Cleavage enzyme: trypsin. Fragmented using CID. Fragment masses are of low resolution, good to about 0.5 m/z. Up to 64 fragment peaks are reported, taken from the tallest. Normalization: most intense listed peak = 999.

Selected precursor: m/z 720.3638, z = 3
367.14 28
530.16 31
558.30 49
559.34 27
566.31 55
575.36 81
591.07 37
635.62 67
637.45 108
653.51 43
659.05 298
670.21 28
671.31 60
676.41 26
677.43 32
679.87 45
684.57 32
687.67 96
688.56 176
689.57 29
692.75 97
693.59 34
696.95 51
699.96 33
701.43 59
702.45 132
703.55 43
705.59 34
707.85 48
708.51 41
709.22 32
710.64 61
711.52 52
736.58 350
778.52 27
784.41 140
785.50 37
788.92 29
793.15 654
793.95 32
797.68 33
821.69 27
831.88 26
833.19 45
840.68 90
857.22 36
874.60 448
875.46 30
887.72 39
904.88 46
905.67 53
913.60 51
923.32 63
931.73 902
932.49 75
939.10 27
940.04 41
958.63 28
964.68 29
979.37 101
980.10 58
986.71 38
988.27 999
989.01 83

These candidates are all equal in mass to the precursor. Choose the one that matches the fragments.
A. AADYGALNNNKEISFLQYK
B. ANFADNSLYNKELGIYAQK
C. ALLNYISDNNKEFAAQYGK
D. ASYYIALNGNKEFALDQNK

Option C. b and y ions matched in the spectrum: 5 for A, 4 for B, 16 for C and 4 for D.

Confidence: 99%
Explained peaks: y_3 (367.14); y_5 (566.31); y_6 (637.45); y_7 (784.41); y_12^2 (692.75); y_13^2 (736.58); y_14^2 (793.15); y_15^2 (874.60); y_16^2 (931.73); y_17^2 (988.27); y_17^3 (659.05); b_5 (575.36); b_5-NH3 (558.30); b_12^2 or b_6 (688.56); y_7 isotope (785.50)